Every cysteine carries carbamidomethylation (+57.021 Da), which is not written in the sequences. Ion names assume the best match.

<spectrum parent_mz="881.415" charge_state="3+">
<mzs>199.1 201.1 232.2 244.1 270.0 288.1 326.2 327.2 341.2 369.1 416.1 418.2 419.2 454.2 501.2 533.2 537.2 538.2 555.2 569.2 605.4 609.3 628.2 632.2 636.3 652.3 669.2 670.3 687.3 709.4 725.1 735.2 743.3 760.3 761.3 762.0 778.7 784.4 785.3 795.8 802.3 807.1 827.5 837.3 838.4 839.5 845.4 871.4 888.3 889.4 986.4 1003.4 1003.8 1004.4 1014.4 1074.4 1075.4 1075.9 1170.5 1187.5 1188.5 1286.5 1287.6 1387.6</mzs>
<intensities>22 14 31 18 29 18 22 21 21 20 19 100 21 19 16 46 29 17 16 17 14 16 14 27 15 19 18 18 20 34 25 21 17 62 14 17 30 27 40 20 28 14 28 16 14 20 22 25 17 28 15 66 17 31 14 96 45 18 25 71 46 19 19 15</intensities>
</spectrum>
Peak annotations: b2-H2O = 199.1, y2 = 232.2, b3-H2O = 270.0, b3 = 288.1, b4-H2O = 369.1, y4 = 418.2, y4 M+1 = 419.2, b5 = 501.2, y5 = 533.2, y6 = 632.2, b6 = 687.3, y7-NH3 = 743.3, y7 = 760.3, y7 M+1 = 761.3, b14++ or b7-NH3 = 785.3, b7 = 802.3, y8-H2O or a8 = 871.4, y8 = 889.4, y9-NH3 = 986.4, y9 = 1003.4, y10 = 1074.4, y10 M+1 = 1075.4, y11-NH3 = 1170.5, y11 = 1187.5, y11 M+1 = 1188.5, y12 = 1286.5, y12 M+1 = 1287.6, y13 = 1387.6
Putative IDs: {"ESAVNWDPIDQTVLANEQVDGEGR": 0.99}
Share of listed intensity explained: 58%
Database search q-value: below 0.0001
Source protein: Leucine--tRNA ligase (leuS, Q114V5)
Residues: 153-176
Observed mass: 2641.223 Da
Order not fixed by the main ion series: E1-A3, V4-N5, P8-Q11, G21-E22, G23-R24

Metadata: Organism of origin: Trichodesmium erythraeum IMS101. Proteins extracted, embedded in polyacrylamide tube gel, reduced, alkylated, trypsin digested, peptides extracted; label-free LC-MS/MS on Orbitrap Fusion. Sample details: strain: IMS101. Proteins were subjected to digestion with trypsin. Instrument for these spectra: Orbitrap Fusion. Expect fragment mass errors of up to 0.5 m/z.